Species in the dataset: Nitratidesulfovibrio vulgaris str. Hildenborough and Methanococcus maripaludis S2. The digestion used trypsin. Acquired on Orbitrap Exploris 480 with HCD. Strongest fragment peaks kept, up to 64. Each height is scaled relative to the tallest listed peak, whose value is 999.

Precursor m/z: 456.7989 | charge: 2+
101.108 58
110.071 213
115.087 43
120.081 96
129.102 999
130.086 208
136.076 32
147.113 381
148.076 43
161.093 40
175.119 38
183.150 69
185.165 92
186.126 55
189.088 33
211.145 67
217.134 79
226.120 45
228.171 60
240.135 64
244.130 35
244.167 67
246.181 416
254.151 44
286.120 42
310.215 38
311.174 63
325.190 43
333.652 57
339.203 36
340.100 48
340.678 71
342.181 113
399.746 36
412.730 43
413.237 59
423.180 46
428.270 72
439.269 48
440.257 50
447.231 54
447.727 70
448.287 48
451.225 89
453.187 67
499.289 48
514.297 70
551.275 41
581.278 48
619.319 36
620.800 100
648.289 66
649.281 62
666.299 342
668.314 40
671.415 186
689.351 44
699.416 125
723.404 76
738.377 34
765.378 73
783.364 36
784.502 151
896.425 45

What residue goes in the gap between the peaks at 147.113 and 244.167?
The residue mass of proline (P) is 97.053, which matches the gap of 97.054.

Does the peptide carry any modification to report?
No modification to report.

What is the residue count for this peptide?
It has 8 residues.

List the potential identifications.
KLGIEKPK
Match confidence: very high

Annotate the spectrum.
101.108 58 a1
110.071 213 none
115.087 43 none
120.081 96 none
129.102 999 y1-18
130.086 208 y1-17
136.076 32 none
147.113 381 y1
148.076 43 none
161.093 40 none
175.119 38 none
183.150 69 none
185.165 92 none
186.126 55 none
189.088 33 none
211.145 67 none
217.134 79 none
226.120 45 none
228.171 60 none
240.135 64 none
244.130 35 none
244.167 67 y2
246.181 416 none
254.151 44 none
286.120 42 none
310.215 38 none
311.174 63 none
325.190 43 none
333.652 57 none
339.203 36 none
340.100 48 none
340.678 71 none
342.181 113 none
399.746 36 none
412.730 43 none
413.237 59 none
423.180 46 none
428.270 72 none
439.269 48 none
440.257 50 none
447.231 54 none
447.727 70 none
448.287 48 precursor-17^2
451.225 89 none
453.187 67 none
499.289 48 none
514.297 70 none
551.275 41 none
581.278 48 none
619.319 36 none
620.800 100 none
648.289 66 none
649.281 62 none
666.299 342 none
668.314 40 none
671.415 186 y6
689.351 44 none
699.416 125 none
723.404 76 none
738.377 34 none
765.378 73 none
783.364 36 none
784.502 151 y7
896.425 45 none

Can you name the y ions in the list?
y1, y2, y6 and y7.